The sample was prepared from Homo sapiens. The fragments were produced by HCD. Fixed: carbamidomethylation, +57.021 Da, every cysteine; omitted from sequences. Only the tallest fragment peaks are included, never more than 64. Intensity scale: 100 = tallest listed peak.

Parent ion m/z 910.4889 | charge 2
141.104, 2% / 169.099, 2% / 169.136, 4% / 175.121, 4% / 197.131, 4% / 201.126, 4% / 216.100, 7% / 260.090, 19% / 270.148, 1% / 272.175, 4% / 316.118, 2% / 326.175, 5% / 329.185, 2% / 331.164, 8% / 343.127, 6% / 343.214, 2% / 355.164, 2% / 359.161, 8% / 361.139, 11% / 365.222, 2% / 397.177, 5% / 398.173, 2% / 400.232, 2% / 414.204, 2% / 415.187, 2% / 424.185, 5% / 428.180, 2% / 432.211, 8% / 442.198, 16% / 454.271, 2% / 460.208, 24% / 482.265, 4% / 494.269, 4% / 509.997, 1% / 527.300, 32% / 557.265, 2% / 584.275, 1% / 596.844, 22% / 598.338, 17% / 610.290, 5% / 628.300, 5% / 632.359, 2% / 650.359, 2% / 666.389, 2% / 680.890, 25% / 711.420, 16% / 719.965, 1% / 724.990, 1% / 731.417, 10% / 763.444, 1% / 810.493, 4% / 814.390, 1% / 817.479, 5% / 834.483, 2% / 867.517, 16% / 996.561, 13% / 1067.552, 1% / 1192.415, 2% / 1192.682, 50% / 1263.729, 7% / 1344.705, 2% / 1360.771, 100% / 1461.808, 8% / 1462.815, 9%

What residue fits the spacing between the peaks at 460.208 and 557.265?
The distance between the peaks is 97.057, which fits the residue mass of proline (P), 97.053.

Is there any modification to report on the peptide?
No.

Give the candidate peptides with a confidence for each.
{"SGDVTPAPVEGVLAPSPAR": "99%"}

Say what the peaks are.
141.104 internal PA-CO, 169.099 internal PA, 169.136 internal PV-CO, 175.121 y1, 197.131 internal PV, 201.126 internal VT, 260.090 b3, 270.148 internal TPA, 326.175 internal PVE, 331.164 a4, 343.214 y3, 359.161 b4, 365.222 internal PAPV, 432.211 a5, 442.198 b5-H2O, 460.208 b5, 482.265 internal PVEGV, 494.269 internal PAPVE, 527.300 y5, 557.265 b6, 596.844 y12++, 598.338 y6, 610.290 b7-H2O, 628.300 b7, 632.359 y13++, 680.890 y14++, 711.420 y7, 731.417 y15++, 810.493 y8, 867.517 y9, 996.561 y10, 1192.682 y12, 1263.729 y13, 1360.771 y14, 1461.808 y15, 1462.815 y15 M+1

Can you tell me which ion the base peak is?
The identity of the m/z 1360.771 peak is y14: the last 14 residues (PAPVEGVLAPSPAR), charge 1+.

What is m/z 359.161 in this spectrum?
At m/z 359.161 the ion is b4, which denotes the first 4 residues (SGDV), charge 1+.

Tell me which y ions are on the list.
y1, y3, y5, y6, y7, y8, y9, y10, y12, y13, y14 and y15.